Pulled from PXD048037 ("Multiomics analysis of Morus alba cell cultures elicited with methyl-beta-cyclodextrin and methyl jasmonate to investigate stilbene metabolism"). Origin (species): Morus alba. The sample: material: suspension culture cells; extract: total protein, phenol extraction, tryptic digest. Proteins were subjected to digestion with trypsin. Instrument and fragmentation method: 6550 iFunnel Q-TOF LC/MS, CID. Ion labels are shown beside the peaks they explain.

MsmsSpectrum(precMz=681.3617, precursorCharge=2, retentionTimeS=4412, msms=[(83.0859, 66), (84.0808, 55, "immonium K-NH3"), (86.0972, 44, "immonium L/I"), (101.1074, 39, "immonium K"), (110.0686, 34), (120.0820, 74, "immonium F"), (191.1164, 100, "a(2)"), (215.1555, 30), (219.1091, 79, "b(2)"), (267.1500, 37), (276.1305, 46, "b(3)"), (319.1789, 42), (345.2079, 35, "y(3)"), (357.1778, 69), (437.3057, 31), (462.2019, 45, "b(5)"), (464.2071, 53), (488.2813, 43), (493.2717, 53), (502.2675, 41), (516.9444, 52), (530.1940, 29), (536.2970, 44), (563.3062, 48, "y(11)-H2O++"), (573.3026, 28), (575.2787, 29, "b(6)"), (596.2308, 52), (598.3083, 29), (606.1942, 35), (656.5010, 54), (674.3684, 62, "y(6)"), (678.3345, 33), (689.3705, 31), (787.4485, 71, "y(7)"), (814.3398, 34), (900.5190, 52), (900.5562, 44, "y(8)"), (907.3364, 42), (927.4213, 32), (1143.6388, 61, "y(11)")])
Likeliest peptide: AFGADLILTDPTK (0.90)
Modified residues: none
Chemical formula: C62H100N14O20
Mass error: -11.0 ppm
Share of listed intensity explained: 44%
Protein: Cysteine synthase (L484_012393, W9QLN4)
Protein positions: 162-174
Measured neutral mass: 1360.709 Da